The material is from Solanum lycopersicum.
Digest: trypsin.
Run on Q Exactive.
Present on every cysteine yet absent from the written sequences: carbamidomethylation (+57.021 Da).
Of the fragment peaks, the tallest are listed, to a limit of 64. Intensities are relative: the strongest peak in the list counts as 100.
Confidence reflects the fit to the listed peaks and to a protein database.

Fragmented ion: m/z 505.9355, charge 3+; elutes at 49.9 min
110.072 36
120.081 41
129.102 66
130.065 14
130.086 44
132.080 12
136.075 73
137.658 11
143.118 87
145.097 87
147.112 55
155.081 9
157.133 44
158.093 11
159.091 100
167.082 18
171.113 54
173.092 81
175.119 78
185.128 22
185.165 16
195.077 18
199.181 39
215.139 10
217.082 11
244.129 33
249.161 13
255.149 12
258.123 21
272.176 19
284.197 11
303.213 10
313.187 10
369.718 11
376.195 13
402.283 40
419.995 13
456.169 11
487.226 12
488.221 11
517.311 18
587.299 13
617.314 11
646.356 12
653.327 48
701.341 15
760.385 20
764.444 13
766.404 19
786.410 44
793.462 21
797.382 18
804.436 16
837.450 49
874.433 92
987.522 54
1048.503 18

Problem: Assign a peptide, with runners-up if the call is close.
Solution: VATAWLNNEDVRK
Confidence: 0.99

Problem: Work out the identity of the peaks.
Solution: 129.102 is y1-H2O, 130.086 is y1-NH3, 143.118 is a2, 147.112 is y1, 159.091 is immonium W, 171.113 is b2, 244.129 is internal ATA, 303.213 is y2, 402.283 is y3, 517.311 is y4, 587.299 is y9²⁺, 646.356 is y5, 760.385 is y6, 874.433 is y7, 987.522 is y8

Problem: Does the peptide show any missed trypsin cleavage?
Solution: It contains 1, located after R12.

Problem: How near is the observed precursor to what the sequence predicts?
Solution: Theory gives m/z 505.9353; the error is then +0.3 ppm.